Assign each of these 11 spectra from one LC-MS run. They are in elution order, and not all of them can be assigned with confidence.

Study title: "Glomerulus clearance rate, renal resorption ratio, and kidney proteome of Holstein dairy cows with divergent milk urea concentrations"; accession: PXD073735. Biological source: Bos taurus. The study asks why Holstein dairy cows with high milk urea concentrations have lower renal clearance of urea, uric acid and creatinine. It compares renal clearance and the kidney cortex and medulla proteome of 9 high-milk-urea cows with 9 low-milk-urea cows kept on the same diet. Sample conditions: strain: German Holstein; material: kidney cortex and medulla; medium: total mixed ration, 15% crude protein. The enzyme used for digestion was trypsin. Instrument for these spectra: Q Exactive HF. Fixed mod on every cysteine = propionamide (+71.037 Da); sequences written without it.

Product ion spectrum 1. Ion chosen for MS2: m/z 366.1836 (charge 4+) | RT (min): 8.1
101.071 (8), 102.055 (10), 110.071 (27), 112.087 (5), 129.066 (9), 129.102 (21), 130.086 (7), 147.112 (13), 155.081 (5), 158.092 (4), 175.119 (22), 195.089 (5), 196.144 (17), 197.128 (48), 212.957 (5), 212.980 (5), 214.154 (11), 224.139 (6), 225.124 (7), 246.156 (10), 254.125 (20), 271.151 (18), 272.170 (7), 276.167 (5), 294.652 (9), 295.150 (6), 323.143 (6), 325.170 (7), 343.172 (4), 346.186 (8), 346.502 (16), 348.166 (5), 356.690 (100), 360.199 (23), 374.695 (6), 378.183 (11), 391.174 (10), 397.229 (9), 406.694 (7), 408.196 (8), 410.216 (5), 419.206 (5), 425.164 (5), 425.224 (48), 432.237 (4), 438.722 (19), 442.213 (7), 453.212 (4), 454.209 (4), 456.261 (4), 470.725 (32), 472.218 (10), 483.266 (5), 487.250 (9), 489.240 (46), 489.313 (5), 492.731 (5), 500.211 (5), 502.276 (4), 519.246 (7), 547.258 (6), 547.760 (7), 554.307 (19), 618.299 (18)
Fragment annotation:
425.224	b4+
470.725	y9++
110.071	imm(H)
175.119	y1+
254.125	b2-NH3+
554.307	y5-CH4SO+
438.722	y9-CH4SO++
618.299	y5+
271.151	b2+
346.502	y10+++
378.183	y6++
487.250	y10-CH4SO++
397.229	a4+
408.196	b4-NH3+
101.071	imm(Q)
346.186	y6-CH4SO++
406.694	y7++
442.213	y8++
519.246	y10++
547.760	y11++
272.170	y2+
374.695	y7-CH4SO++
547.258	y4+
323.143	internal-GAGH
112.087	imm(R-NH3)
419.206	y3+
410.216	y8-CH4SO++
483.266	y4-CH4SO+
158.092	y1-NH3+
Interpretation: NRPGPGAGHAQM(+15.99)PR
Match confidence: almost certain, 99%
Precursor error: -0.1 ppm
Taxon: Bos taurus

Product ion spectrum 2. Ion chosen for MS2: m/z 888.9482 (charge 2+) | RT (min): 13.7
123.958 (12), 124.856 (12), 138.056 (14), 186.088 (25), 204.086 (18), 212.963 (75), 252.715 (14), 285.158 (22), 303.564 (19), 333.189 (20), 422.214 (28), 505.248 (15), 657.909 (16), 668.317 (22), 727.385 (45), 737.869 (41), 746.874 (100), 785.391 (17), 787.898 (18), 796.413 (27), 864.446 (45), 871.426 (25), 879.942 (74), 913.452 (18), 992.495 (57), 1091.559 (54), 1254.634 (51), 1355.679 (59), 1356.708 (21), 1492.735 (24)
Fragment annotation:
746.874	y13++
879.942	parent-H2O++
1355.679	y12+
992.495	y9+
1091.559	y10+
1254.634	y11+
727.385	y7+
864.446	y8+
737.869	y13-H2O++
422.214	b4+
796.413	y14++
186.088	b2+
1492.735	y13+
285.158	b3+
668.317	b6-H2O+
333.189	y3+
913.452	b8+
787.898	y14-NH3++
785.391	b7+
505.248	b5-H2O+
Interpretation: NAVHTYVQHGSHLSAR
Match confidence: almost certain, 99%
Precursor error: +0.2 ppm
Taxon: Bos taurus

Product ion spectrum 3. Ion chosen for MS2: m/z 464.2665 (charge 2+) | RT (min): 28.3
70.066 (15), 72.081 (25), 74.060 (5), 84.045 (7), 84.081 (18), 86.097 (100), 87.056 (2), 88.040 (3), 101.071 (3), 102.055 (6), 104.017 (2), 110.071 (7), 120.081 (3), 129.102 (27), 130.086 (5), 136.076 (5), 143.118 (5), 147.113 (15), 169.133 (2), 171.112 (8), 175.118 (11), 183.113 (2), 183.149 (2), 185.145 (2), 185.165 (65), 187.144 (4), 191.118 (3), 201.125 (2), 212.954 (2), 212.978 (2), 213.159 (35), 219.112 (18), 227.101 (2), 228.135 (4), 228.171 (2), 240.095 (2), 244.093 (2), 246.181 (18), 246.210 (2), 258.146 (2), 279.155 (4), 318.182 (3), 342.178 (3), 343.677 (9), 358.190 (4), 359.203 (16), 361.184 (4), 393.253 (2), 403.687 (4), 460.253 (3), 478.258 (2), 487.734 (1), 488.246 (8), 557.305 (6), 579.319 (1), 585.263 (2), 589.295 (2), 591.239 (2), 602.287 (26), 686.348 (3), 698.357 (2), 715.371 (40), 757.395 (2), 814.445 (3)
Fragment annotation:
86.097	imm(L/I)
185.165	a2+
715.371	y6+
213.159	b2+
602.287	y5+
72.081	imm(V)
359.203	y3+
70.066	imm(P)
175.118	y1+
488.246	y4+
84.045	imm(E-H2O)
102.055	imm(E)
228.135	internal-IN
358.190	y6++
342.178	y3-NH3+
814.445	y7+
585.263	y5-NH3+
87.056	imm(N)
227.101	internal-EP
244.093	internal-NE
Interpretation: LVINEPSR
Match confidence: almost certain, 99%
Precursor error: -0.1 ppm
Taxon: Bos taurus
Probable second peptide in the scan: GLAPEVADR [z=2] - b2+ 171.112, y3+ 361.184, y4+ 460.253, y5+ 589.295, y6+ 686.348

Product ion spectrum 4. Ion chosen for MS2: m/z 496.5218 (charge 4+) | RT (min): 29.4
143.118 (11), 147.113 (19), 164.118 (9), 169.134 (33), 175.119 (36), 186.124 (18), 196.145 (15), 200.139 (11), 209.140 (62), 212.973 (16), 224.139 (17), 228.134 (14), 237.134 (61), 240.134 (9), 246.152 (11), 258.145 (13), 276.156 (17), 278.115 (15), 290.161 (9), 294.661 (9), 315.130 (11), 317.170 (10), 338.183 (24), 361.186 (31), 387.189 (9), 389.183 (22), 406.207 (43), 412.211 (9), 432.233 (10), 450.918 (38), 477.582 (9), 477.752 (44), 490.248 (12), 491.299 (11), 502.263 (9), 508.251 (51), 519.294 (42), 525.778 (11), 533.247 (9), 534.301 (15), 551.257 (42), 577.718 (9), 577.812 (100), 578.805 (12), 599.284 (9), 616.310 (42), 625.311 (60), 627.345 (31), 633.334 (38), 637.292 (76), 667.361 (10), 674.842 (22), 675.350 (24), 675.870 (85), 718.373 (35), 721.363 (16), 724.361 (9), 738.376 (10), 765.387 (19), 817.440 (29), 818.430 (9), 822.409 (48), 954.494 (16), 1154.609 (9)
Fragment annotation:
577.812	y10++
675.870	y12++
477.752	y8++
406.207	b3+
616.310	b5-NH3+
519.294	b4+
633.334	b5+
450.918	y12+++
718.373	y6+
627.345	y11++
817.440	y7+
338.183	internal-SLH
389.183	b3-NH3+
147.113	y1+
186.124	internal-GK
276.156	y2+
954.494	y8+
278.115	internal-YN
534.301	y9++
228.134	internal-NI
258.145	y2-H2O+
491.299	a4+
525.778	y9-NH3++
200.139	internal-NI-CO
317.170	b5++
667.361	y12-NH3++
533.247	y4+
1154.609	y10+
240.134	y6+++
502.263	b4-NH3+
387.189	y3-H2O+
Interpretation: KYNINPVSLHVGKQEEK
Match confidence: almost certain, 99%
Precursor error: -0.2 ppm
Taxon: Bos taurus
Probable second peptide in the scan: HVAENLGKEFGER [z=3] - y1+ 175.119, b2+ 237.134, y4+ 508.251, b5+ 551.257, y5+ 637.292, b7+ 721.363, y6+ 765.387, y7+ 822.409

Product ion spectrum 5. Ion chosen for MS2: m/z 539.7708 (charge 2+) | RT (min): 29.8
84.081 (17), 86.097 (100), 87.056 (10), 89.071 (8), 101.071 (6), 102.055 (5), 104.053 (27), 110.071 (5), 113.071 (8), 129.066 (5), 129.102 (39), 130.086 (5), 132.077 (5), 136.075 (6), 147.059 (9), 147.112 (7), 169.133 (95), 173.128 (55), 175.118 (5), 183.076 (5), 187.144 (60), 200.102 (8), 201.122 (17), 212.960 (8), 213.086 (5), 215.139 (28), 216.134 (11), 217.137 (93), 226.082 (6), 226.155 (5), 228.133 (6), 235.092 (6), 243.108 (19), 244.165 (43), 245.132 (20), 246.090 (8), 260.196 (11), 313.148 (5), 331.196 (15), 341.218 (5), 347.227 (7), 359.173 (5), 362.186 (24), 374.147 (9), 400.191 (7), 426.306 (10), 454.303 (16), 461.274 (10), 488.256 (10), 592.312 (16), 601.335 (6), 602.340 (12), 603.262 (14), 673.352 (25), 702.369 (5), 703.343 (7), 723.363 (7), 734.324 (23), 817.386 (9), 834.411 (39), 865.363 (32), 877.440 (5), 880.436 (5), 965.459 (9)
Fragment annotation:
86.097	imm(L/I)
217.137	a2+
834.411	y7+
104.053	imm(M)
245.132	b2+
84.081	imm(K-NH3)
592.312	y5+
260.196	y2+
87.056	imm(N)
461.274	y4+
965.459	y8+
817.386	y7-NH3+
374.147	internal-MNQ
703.343	y6-NH3+
347.227	y3+
101.071	imm(Q)
359.173	b3+
702.369	y6-H2O+
Interpretation: LMNQMNSKL
Match confidence: almost certain, 99%
Precursor error: -3.7 ppm

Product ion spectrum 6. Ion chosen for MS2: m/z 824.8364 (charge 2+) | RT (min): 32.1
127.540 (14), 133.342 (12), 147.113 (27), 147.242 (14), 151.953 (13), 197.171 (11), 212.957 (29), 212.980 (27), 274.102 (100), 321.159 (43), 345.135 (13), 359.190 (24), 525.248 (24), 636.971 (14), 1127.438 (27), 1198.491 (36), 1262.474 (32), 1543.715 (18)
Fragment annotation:
274.102	b3+
321.159	y2+
1198.491	y10-CH4SO+
1262.474	y10+
147.113	y1+
525.248	y4+
Interpretation: TGDIAM(+15.99)M(+15.99)DEQGFCK
Match confidence: highly likely, 90%
Precursor error: +0.2 ppm
Taxon: Bos taurus

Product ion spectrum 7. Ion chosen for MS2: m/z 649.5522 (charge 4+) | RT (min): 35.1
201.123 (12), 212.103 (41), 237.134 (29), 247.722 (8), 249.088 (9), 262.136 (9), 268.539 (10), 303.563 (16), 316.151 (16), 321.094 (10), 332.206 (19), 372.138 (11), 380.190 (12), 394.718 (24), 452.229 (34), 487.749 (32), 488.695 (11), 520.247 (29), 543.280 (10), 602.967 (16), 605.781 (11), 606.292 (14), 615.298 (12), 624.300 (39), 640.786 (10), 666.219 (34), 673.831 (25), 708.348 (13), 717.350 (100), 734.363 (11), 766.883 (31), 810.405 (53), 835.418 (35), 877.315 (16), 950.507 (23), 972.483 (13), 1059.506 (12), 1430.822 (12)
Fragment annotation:
717.350	y15++
810.405	y17++
212.103	internal-PN
624.300	y13++
835.418	y9+
666.219	b6+
766.883	y16++
520.247	y6+
673.831	y14++
877.315	b8+
708.348	y15-H2O++
972.483	y10+
201.123	internal-IS
615.298	y13-H2O++
1059.506	y11+
Interpretation: M(+15.99)SGECAPNVSVSVSTSHTTISGGGSR
Match confidence: highly likely, 90%
Precursor error: +3.7 ppm
Taxon: Homo sapiens

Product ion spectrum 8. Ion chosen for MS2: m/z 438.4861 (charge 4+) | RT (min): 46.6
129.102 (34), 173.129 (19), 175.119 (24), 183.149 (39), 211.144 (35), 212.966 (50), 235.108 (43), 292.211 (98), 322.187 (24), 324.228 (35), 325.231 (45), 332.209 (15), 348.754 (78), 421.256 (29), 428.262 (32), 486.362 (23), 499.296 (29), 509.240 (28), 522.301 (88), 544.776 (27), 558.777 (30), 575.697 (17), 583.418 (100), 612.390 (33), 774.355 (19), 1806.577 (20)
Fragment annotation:
522.301	y4+
558.777	b11++
421.256	y3+
509.240	b10++
322.187	y2+
175.119	y1+
Interpretation: KDPDRGYGAGVITVFR
Match confidence: highly likely, 90%
Precursor error: -0.5 ppm
Taxon: Bos taurus

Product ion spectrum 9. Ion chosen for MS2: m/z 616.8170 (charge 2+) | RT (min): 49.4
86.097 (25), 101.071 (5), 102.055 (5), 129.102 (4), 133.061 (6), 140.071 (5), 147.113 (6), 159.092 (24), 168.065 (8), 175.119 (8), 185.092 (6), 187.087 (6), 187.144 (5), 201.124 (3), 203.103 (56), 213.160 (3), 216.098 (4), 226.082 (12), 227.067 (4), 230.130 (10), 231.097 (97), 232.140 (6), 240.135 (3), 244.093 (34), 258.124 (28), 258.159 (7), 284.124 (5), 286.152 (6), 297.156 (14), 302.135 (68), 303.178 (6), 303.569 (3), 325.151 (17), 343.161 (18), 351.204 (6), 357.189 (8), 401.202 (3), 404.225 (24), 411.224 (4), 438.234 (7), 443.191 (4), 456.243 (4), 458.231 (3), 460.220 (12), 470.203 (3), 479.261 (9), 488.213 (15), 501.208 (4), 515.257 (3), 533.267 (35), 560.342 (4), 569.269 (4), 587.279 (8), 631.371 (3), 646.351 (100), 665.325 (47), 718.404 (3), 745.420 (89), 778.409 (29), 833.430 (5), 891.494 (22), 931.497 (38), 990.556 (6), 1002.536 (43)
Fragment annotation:
646.351	y6+
231.097	b2+
745.420	y7+
302.135	b3+
203.103	a2+
1002.536	y9+
931.497	y8+
533.267	y5+
258.124	internal-AW
86.097	imm(L/I)
404.225	y4+
159.092	imm(W)
488.213	b4+
460.220	a4+
230.130	internal-AW-CO
175.119	y1+
587.279	b5+
286.152	y3-NH3+
303.178	y3+
232.140	y2+
284.124	b3-H2O+
102.055	imm(E)
569.269	b5-H2O+
515.257	y5-H2O+
213.160	internal-VL
470.203	b4-H2O+
Interpretation: TEAWVLETAGR
Match confidence: almost certain, 99%
Precursor error: -0.2 ppm
Taxon: Bos taurus
Probable second peptide in the scan: ENVLIGEGAGFK [z=2] - y1+ 147.113, b2+ 244.093, b3+ 343.161, y3+ 351.204, b4+ 456.243, y5+ 479.261, y7+ 665.325, y8+ 778.409, y9+ 891.494, y10+ 990.556

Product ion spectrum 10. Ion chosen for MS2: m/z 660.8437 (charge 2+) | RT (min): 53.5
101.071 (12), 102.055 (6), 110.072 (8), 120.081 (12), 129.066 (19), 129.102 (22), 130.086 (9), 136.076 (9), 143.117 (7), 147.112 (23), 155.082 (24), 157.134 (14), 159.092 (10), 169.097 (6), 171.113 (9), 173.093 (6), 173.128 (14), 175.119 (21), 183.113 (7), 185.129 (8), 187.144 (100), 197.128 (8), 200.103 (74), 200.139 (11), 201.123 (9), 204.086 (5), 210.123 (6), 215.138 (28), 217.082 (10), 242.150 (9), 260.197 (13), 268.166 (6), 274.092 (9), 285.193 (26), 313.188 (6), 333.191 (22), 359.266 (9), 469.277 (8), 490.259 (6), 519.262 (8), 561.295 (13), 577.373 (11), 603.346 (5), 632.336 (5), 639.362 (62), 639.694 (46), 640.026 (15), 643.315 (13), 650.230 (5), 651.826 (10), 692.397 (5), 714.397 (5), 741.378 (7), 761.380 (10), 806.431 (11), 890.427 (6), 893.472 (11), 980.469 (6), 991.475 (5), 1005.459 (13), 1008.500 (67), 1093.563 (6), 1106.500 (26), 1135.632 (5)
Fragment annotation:
147.112	y1+
129.102	y1-H2O+
120.081	imm(F)
101.071	a1+
200.139	a2+
651.826	parent-H2O++
130.086	y1-NH3+
210.123	b2-H2O+
980.469	y8+
490.259	y4+
1093.563	y9+
603.346	y5+
Interpretation: QVIDDFITQNK
Match confidence: highly likely, 90%
Precursor error: +0.5 ppm
Taxon: Bos taurus
Probable second peptide in the scan: TLTDEELADWK [z=2] - b2+ 215.138, y2+ 333.191, y5+ 632.336, y6+ 761.380, y7+ 890.427, y8+ 1005.459, y9+ 1106.500

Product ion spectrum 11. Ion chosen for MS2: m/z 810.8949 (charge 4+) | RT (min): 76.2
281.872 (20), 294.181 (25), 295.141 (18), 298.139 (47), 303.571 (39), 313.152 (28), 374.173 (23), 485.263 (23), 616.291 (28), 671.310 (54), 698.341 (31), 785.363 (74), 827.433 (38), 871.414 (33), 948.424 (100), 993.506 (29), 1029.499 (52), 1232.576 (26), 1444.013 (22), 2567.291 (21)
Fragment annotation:
948.424	y8+
785.363	y7+
1029.499	y19++
298.139	internal-PEA
871.414	b8+
616.291	y11++
294.181	y2+
Interpretation: VTPEAPFEPSQPPVIEGFSPSVYSTSESFK
Match confidence: about even, 60%